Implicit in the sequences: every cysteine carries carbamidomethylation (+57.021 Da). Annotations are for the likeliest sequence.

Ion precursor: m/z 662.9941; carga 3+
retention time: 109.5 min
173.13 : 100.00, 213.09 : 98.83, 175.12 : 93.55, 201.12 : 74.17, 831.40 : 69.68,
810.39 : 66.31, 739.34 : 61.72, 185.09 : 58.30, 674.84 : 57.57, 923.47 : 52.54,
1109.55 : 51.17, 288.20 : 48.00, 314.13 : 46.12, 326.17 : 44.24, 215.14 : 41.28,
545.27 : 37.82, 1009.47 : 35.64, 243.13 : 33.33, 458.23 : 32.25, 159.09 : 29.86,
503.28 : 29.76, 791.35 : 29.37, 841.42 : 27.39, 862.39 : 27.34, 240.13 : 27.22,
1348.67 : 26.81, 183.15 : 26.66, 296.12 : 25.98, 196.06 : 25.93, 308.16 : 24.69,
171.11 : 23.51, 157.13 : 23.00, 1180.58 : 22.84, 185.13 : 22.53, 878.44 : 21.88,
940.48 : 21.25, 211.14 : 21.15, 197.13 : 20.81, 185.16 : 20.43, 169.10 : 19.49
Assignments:
  157.13 internal-LA-CO
  159.09 W immonium
  169.10 internal-PA
  175.12 y1
  183.15 internal-PL-CO
  185.09 a2
  185.13 internal-LA
  211.14 internal-PL
  213.09 b2
  240.13 internal-PAA
  296.12 internal-PTD-H2O
  308.16 b3-H2O
  314.13 internal-PTD
  326.17 b3
  458.23 y4
  545.27 y5
  674.84 y13++
  739.34 y7
  810.39 y8
  831.40 y16++
  923.47 y9
  1109.55 y10
  1180.58 y11
  1348.67 y13
Call: DPLPTDPAAWLAGHSPADR (0.99)
Modifications: none
Theoretical neutral mass: 1985.9595 Da
Error: +0.5 ppm
Backbone bonds with an ion: 11 of 18
Source protein: Non-ribosomal peptide synthase (SPO0849, Q5LV53)
Protein positions: 1202-1220
Taxon: Ruegeria pomeroyi
Neutral mass: 1985.960 Da
Stretches of unproven order: D1-P2, P4-D6, P7-A8, G13-H14, P16-D18

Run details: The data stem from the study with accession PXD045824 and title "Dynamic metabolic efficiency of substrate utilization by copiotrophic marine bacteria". Species listed for the study: Alteromonas macleodii and Ruegeria pomeroyi DSS-3. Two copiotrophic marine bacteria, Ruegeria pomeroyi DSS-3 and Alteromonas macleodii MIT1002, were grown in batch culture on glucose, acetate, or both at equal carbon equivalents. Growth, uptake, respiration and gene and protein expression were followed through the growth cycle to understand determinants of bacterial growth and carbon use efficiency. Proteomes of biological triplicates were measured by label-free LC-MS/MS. Sample conditions: strain: DSS-3; material: cells; medium: acetate. Cleavage enzyme: trypsin. Run on Orbitrap Fusion.